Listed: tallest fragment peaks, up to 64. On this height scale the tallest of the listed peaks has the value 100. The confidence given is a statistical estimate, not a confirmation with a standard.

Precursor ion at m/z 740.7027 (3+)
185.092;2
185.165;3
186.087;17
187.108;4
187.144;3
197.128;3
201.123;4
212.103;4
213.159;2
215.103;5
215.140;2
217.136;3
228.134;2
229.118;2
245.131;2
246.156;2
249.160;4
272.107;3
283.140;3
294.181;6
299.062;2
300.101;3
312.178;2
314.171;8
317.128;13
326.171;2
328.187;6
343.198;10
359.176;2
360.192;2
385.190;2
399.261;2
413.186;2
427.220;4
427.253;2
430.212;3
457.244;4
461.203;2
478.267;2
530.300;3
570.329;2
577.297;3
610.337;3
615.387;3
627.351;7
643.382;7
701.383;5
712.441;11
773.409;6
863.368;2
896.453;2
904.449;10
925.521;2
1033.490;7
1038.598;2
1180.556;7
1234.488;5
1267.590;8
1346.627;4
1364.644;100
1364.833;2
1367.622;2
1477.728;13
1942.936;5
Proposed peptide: ANMLVDVLPSFEMYNALHR
Certainty: high, 99%
PTMs: none | Elemental formula: C99H154N26O28S2 | Explained intensity: 65% | Backbone bonds with an ion: 12 of 18 | From protein: Ubiquitin ligase-binding protein BUL2 (BUL2, Q03758) | Position in protein: 97-115 | Protein's organism: Saccharomyces cerevisiae | Observed mass: 2219.086 Da | Residues the ladder does not order: A1-N2, V5-V7, N15-L17, H18-R19
Labelled peaks:
ion	m/z
y2	312.18
y5	610.34
y6	773.41
y7	904.45
y8	1033.49
y9	1180.56
y10	1267.59
y11	1364.64
y12	1477.73
b2	186.09
b3	317.13
b4	430.21
y11-H2O	1346.63
b3-NH3	300.10
b4-NH3	413.19
int. PS	185.09
int. LV-CO	185.17
int. VD-CO	187.11
int. LV	213.16
int. VD	215.10
int. ML-CO	217.14
int. ML	245.13
int. VDV	314.17
int. LVD	328.19
int. NML	359.18
int. LVDV	427.25
int. PSFE	461.20

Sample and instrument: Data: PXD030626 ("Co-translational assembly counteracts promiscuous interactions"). Species sampled: Saccharomyces cerevisiae. Sample conditions: material: affinity pull-down eluate. For digestion, trypsin was used. Data acquired on Orbitrap Fusion Lumos. Charge deconvolution was applied to those fragments whose charge was readable.